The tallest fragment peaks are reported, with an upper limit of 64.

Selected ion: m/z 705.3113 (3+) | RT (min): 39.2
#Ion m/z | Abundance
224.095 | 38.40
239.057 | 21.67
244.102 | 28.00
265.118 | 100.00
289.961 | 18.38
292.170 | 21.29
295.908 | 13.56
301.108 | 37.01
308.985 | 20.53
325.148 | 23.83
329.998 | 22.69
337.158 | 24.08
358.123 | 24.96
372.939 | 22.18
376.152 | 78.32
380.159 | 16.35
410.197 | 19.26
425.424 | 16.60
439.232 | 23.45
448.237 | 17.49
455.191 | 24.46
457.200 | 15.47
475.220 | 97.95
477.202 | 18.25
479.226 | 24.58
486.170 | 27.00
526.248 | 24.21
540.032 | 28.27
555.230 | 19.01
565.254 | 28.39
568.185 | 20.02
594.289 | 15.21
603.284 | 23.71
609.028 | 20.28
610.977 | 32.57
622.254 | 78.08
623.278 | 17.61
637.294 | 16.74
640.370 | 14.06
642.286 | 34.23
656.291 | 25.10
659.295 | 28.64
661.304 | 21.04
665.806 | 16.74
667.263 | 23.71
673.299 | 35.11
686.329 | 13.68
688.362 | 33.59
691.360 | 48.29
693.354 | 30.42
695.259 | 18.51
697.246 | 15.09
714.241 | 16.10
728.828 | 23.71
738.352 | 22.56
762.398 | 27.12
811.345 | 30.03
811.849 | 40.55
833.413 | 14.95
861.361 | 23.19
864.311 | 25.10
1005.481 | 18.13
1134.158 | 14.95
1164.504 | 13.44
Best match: EYTVM[Oxidation]EPDQDGAAPSHTHI
Assignment confidence: 0.90
Competing matches: none in contention
Mods: oxidation on M5
Formula: C89H132N24O34S
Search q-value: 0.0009
Protein: Nidogen-1 (Nid1, P10493)
Precursor neutral mass: 2112.912 Da
Residues whose order the peaks leave open: E1-V4, M5-E6, P7-Q9, D10-G11, S15-I19
Fragment annotation:
a2 265.12
b4-H2O 475.22
b3-H2O 376.15
b5-H2O 622.25
y6 691.36
y15++ iso1 811.85
y13++ 673.30
y15++ 811.35
y7 762.40
y14-H2O++ 728.83
int(TVM[Oxidation]E) 477.20
y10 1005.48
y5 594.29
y8 833.41

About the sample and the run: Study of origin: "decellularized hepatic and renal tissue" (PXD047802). Derived from Mus musculus. Decellularized scaffolds extracted with 4% CHAPS buffer, urea, on-filter (FASP) trypsin digestion, ZipTip C18 desalting; nanoHPLC 90 min 2–44% acetonitrile gradient on Impact II ESI-QTOF, label-free quantification. Cleavage enzyme: trypsin. Which instrument? impact II.